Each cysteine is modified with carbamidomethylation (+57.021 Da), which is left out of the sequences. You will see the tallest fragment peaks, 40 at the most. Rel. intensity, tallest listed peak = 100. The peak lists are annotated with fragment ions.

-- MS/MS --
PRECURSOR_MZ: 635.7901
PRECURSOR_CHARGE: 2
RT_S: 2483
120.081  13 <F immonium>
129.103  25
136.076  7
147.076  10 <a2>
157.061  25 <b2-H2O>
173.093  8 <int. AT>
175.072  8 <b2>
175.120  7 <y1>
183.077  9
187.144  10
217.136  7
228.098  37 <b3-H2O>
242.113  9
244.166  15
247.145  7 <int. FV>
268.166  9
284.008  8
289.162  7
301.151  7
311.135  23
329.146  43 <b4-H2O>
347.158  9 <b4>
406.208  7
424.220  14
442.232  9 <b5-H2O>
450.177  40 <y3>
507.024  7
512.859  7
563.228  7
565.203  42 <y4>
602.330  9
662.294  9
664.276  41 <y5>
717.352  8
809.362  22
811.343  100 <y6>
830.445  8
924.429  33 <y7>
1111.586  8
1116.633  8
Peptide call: SSATLFVDCN(deam)R
P(correct): 0.99
Elemental formula: C52H83N15O20S | Error: -0.2 ppm | Matched intensity: 63% | Bond coverage: 7 of 10 | Residues the ladder does not order: A3-T4, C9-N10

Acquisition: Species of origin: Homo sapiens. Proteins were digested with trypsin. For these spectra the fragmentation method was HCD.